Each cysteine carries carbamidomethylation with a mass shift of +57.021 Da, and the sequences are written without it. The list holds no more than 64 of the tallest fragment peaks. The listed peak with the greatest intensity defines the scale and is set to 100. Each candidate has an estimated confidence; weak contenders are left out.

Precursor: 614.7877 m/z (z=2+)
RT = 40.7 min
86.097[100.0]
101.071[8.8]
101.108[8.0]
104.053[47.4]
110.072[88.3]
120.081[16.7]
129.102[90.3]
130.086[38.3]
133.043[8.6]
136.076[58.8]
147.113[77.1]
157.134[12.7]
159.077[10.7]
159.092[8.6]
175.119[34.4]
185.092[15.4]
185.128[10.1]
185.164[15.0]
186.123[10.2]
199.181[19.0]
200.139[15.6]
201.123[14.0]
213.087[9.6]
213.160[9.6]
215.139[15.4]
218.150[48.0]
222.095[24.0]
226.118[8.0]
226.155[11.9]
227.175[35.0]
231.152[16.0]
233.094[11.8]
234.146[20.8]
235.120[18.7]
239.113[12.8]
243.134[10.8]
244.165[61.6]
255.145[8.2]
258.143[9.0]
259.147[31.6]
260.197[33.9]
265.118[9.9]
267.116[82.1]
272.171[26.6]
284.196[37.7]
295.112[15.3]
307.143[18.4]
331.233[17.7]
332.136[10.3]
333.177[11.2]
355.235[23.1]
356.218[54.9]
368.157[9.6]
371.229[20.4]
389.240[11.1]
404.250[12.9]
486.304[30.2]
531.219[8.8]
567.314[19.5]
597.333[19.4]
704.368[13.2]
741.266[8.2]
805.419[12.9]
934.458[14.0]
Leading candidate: MYETHYGLSK (near certain)
Modifications: none | Chemical formula: C55H81N13O17S | Error: +1.2 ppm | Bonds covered: 7 of 9 | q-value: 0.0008 | Precursor neutral mass: 1227.561 Da | Order not fixed by the main ion series: M1-Y2, G7-L8
Peak assignments:
86.097[100.0] "imm. L/I"
101.071[8.8] "?"
101.108[8.0] "imm. K"
104.053[47.4] "imm. M"
110.072[88.3] "imm. H"
120.081[16.7] "?"
129.102[90.3] "y1-H2O"
130.086[38.3] "y1-NH3"
133.043[8.6] "?"
136.076[58.8] "imm. Y"
147.113[77.1] "y1"
157.134[12.7] "?"
159.077[10.7] "?"
159.092[8.6] "?"
175.119[34.4] "?"
185.092[15.4] "?"
185.128[10.1] "?"
185.164[15.0] "?"
186.123[10.2] "?"
199.181[19.0] "?"
200.139[15.6] "?"
201.123[14.0] "?"
213.087[9.6] "?"
213.160[9.6] "?"
215.139[15.4] "?"
218.150[48.0] "?"
222.095[24.0] "?"
226.118[8.0] "?"
226.155[11.9] "?"
227.175[35.0] "?"
231.152[16.0] "?"
233.094[11.8] "?"
234.146[20.8] "y2"
235.120[18.7] "?"
239.113[12.8] "?"
243.134[10.8] "?"
244.165[61.6] "?"
255.145[8.2] "?"
258.143[9.0] "internal GLS"
259.147[31.6] "?"
260.197[33.9] "?"
265.118[9.9] "?"
267.116[82.1] "a2"
272.171[26.6] "?"
284.196[37.7] "?"
295.112[15.3] "b2"
307.143[18.4] "?"
331.233[17.7] "?"
332.136[10.3] "?"
333.177[11.2] "?"
355.235[23.1] "?"
356.218[54.9] "?"
368.157[9.6] "internal ETH"
371.229[20.4] "?"
389.240[11.1] "?"
404.250[12.9] "y4"
486.304[30.2] "?"
531.219[8.8] "internal YETH"
567.314[19.5] "y5"
597.333[19.4] "?"
704.368[13.2] "y6"
741.266[8.2] "?"
805.419[12.9] "y7"
934.458[14.0] "y8"

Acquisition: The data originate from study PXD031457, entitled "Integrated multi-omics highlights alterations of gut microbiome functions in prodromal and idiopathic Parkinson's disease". Recorded for this sample: organism: human gut metagenome; material: feces. The proteins underwent trypsin digestion. Measured on Q Exactive HF.